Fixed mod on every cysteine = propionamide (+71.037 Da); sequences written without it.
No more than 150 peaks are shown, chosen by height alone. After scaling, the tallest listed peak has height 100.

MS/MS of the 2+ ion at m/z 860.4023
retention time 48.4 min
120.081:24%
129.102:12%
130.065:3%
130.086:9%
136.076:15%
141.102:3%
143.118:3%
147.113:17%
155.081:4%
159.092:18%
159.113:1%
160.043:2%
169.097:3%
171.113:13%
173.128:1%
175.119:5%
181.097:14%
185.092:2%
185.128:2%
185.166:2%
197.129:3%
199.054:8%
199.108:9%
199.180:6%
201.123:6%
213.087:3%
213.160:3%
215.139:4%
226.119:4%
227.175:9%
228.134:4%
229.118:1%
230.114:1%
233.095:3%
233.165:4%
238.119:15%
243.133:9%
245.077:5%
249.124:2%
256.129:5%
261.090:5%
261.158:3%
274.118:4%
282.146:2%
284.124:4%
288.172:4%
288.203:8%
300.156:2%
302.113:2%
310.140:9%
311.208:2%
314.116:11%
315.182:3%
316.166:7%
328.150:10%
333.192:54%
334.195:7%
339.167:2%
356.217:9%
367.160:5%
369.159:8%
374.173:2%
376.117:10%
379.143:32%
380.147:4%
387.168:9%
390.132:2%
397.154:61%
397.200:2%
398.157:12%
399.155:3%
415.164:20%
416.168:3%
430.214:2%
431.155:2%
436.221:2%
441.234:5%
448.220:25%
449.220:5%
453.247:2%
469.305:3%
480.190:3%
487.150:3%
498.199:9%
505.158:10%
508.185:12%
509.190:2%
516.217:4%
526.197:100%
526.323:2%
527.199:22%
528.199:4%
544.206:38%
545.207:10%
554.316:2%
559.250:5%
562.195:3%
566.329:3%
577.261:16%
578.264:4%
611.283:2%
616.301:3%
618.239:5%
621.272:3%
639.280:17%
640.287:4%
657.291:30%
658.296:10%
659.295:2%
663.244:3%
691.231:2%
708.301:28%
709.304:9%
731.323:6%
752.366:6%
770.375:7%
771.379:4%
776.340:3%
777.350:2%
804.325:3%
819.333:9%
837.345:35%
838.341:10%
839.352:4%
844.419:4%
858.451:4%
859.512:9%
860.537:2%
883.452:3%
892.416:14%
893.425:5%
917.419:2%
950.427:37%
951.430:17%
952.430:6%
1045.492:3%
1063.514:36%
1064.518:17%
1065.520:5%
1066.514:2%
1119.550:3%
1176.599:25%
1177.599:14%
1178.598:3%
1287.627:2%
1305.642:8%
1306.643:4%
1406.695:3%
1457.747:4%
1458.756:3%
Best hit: [+27.9949]-MGPTELLIEMEDWK (90%)
PTMs: formylation on the N-terminus
Chemical formula: C76H118N16O25S2
Mass error: +0.3 ppm
Intensity explained: 77%
Bond coverage: 13 of 13
From protein: Fibrinogen beta chain (FGB, P02675)
Protein positions: 335-348
Protein's organism: Homo sapiens
Marked peaks: 147.113 y1, 333.192 y2, 448.220 y3, 577.261 y4, 708.301 y5, 837.345 y6, 950.427 y7, 1063.514 y8, 1176.599 y9, 1305.642 y10, 1406.695 y11, 752.366 y12^2+, 160.043 b1, 314.116 b3, 415.164 b4, 544.206 b5, 657.291 b6, 770.375 b7, 883.452 b8, 129.102 y1-H2O, 130.086 y1-NH3, 315.182 y2-H2O, 316.166 y2-NH3, 559.250 y4-H2O, 819.333 y6-H2O, 1045.492 y8-H2O, 1287.627 y10-H2O, 199.054 b2-H2O, 397.154 b4-H2O, 526.197 b5-H2O, 639.280 b6-H2O, 387.168 a4, 155.081 int GP, 171.113 int PT-CO, 181.097 int PT-H2O, 199.108 int PT, 199.180 int LL-CO, 215.139 int EL-CO, 227.175 int LL, 233.095 int EM-CO, 238.119 int GPT-H2O, 243.133 int EL, 245.077 int ED, 256.129 int GPT, 261.090 int EM, 274.118 int DW-CO, 302.113 int DW, 310.140 int PTE-H2O, 328.150 int PTE, 356.217 int ELL, 374.173 int IEM, 376.117 int MED, 390.132 int EME, 431.155 int EDW, 441.234 int PTEL, 469.305 int ELLI, 505.158 int EMED, 554.316 int PTELL, 562.195 int MEDW, 159.092 Imm-W, 334.195 y2 isotope, 398.157 b4-H2O isotope, 416.168 b4 isotope, 449.220 y3 isotope, 527.199 b5-H2O isotope, 528.199 b5-H2O 2nd isotope, 545.207 b5 isotope, 578.264 y4 isotope, 640.287 b6-H2O isotope, 658.296 b6 isotope, 659.295 b6 2nd isotope, 709.304 y5 isotope, 771.379 b7 isotope, 838.341 y6 isotope, 839.352 y6 2nd isotope, 951.430 y7 isotope, 952.430 y7 2nd isotope, 1064.518 y8 isotope, 1065.520 y8 2nd isotope, 1177.599 y9 isotope, 1178.598 y9 2nd isotope, 1306.643 y10 isotope

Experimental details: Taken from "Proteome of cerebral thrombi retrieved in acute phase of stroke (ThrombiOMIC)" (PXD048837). This one is from Homo sapiens. Proteolysis: trypsin. For these measurements the instrument was Q Exactive and fragmentation was done by HCD.